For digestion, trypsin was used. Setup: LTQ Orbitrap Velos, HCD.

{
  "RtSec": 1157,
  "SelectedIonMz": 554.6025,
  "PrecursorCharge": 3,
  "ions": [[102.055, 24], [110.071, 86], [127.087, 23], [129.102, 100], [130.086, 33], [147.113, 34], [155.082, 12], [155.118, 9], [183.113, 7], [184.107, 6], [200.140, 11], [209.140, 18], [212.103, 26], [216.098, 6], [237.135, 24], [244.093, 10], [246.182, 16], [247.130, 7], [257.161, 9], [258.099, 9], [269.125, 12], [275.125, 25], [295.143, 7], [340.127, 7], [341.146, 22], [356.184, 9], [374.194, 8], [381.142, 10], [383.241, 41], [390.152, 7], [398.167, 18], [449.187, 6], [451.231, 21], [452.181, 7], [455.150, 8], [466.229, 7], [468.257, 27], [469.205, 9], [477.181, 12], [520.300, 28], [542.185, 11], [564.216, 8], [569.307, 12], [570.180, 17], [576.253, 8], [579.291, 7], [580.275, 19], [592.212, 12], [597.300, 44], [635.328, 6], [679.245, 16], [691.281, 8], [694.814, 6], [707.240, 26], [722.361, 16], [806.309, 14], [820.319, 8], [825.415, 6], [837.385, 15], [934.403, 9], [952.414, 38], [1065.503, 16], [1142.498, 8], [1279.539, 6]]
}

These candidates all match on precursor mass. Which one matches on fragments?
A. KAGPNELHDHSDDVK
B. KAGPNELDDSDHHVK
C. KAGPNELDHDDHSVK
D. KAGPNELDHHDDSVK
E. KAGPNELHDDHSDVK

B; KAGPNELDDSDHHVK.

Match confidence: 99%
Assigned peaks:
ion	m/z
E immonium	102.06
H immonium	110.07
int(GP-CO)	127.09
y1-H2O	129.10
y1-NH3	130.09
y1	147.11
int(GP)	155.08
b2-NH3	183.11
int(PN-CO)	184.11
b2	200.14
int(HV-CO)	209.14
int(PN)	212.10
int(NE-CO)	216.10
int(HV)	237.14
int(NE)	244.09
y2	246.18
int(HH-CO)	247.13
b3	257.16
int(GPN)	269.13
int(HH)	275.13
int(SDH)	340.13
int(PNE)	341.15
int(HHV)	374.19
y3	383.24
int(DHH)	390.15
int(GPNE)	398.17
b5-NH3	451.23
int(DSDH)	455.15
b5	468.26
int(SDHH)	477.18
y4	520.30
a6	569.31
b6-H2O	579.29
b6-NH3	580.28
b6	597.30
y5	635.33
y12-NH3^2+	694.81
y6	722.36
b8	825.42
y7	837.39
y8-H2O	934.40
y8	952.41
y9	1065.50
b11	1142.50